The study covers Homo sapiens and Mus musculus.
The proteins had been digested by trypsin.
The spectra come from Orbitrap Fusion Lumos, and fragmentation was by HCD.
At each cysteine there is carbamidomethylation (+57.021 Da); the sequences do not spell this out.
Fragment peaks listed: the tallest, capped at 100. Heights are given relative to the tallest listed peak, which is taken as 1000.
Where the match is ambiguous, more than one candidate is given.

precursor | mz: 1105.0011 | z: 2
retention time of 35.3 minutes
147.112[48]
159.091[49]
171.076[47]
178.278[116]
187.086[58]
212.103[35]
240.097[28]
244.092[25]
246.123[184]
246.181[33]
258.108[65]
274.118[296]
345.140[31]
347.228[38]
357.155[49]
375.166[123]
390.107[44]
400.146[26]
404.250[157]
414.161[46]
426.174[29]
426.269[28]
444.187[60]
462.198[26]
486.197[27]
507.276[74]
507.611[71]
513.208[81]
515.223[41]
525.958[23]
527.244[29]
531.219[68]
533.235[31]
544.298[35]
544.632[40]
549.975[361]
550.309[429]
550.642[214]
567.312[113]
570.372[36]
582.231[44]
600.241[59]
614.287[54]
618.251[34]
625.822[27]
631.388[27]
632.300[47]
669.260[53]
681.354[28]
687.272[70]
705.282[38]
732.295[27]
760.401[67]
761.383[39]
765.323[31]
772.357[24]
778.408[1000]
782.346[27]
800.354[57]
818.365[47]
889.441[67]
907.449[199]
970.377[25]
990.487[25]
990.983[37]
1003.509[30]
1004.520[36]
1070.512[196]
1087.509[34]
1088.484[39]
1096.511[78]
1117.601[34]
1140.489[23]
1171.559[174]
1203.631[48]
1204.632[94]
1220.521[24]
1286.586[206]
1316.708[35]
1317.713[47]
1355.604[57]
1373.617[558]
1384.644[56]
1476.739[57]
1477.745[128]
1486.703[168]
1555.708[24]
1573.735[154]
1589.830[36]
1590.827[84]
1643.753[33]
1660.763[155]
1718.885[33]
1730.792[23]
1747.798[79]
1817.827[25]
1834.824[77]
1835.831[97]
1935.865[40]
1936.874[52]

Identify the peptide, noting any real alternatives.
SWTSSSSLSDTYEPNYGTVK
Probability correct: 99%

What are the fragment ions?
147.112: y1, 246.181: y2, 347.228: y3, 404.250: y4, 567.312: y5, 681.354: y6, 778.408: y7, 907.449: y8, 1070.512: y9, 1171.559: y10, 1286.586: y11, 1373.617: y12, 1486.703: y13, 1573.735: y14, 1660.763: y15, 1747.798: y16, 1834.824: y17, 1935.865: y18, 274.118: b2, 375.166: b3, 462.198: b4, 760.401: y7-H2O, 761.383: y7-NH3, 889.441: y8-H2O, 1355.604: y12-H2O, 1643.753: y15-NH3, 357.155: b3-H2O, 444.187: b4-H2O, 531.219: b5-H2O, 618.251: b6-H2O, 705.282: b7-H2O, 818.365: b8-H2O, 246.123: a2, 212.103: PN internal, 533.235: PNYGT internal, 632.300: PNYGTV internal, 159.091: imm W, 1835.831: y17 iso1, 1936.874: y18 iso1